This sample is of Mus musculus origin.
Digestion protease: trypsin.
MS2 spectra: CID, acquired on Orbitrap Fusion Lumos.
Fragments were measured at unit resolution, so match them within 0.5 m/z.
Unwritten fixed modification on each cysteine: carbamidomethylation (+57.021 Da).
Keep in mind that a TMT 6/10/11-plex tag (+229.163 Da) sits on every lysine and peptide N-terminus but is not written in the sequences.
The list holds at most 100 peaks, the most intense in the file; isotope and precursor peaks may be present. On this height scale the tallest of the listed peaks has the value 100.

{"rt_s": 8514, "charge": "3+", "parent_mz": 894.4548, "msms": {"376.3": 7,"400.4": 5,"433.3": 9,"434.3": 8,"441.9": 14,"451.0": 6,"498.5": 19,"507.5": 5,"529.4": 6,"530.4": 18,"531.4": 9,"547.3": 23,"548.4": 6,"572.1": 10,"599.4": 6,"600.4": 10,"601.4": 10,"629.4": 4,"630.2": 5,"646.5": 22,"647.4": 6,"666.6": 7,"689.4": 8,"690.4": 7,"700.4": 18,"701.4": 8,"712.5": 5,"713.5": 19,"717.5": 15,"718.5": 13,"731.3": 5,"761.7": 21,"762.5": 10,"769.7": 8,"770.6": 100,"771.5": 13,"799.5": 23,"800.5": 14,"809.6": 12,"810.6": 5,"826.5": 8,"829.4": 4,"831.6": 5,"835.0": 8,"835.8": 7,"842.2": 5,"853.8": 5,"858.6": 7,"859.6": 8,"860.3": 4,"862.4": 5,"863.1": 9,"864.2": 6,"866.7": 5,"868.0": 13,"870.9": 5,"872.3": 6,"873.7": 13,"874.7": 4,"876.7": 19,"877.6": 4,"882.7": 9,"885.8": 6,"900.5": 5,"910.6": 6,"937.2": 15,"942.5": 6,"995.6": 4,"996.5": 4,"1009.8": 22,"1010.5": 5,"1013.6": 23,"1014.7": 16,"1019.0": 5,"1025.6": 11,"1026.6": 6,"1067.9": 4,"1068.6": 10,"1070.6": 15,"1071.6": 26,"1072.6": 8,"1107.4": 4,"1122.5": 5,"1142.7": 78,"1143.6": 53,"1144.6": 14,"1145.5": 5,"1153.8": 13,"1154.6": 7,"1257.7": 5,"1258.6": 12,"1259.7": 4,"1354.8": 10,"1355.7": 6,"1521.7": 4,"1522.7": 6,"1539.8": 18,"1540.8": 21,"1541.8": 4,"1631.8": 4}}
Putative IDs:
- GGGEAVVTLEPCEGADTYVNGK	secure
Mods: only the fixed ones
Elemental formula: C109[13C]8H187N27[15N]2O40S
Intensity explained: 50%
Protein match: Kinesin-like protein KIF1A (Kif1a, P33173)
Organism: Mus musculus
Precursor neutral mass: 2680.343 Da
Peak assignments: [(770.6, "y12^2+"), (1142.7, "b10"), (1143.6, "b10 13C"), (799.5, "b7"), (1013.6, "b9"), (547.3, "y3"), (646.5, "y4"), (1540.8, "y12 13C"), (530.4, "b4"), (700.4, "b6"), (1539.8, "y12"), (1014.7, "b9 13C"), (937.2, "b17^2+"), (800.5, "b7 13C"), (1153.8, "b21^2+"), (809.6, "y5"), (1025.6, "y7"), (572.1, "b10^2+"), (601.4, "b5"), (433.3, "y2"), (835.0, "y13^2+"), (701.4, "b6 13C"), (376.3, "y1"), (1026.6, "y7 13C"), (647.4, "y4 13C"), (548.4, "y3 13C"), (529.4, "y3-H2O"), (910.6, "y6"), (900.5, "b8"), (810.6, "y5 13C"), (995.6, "b9-H2O"), (1521.7, "y12-H2O")]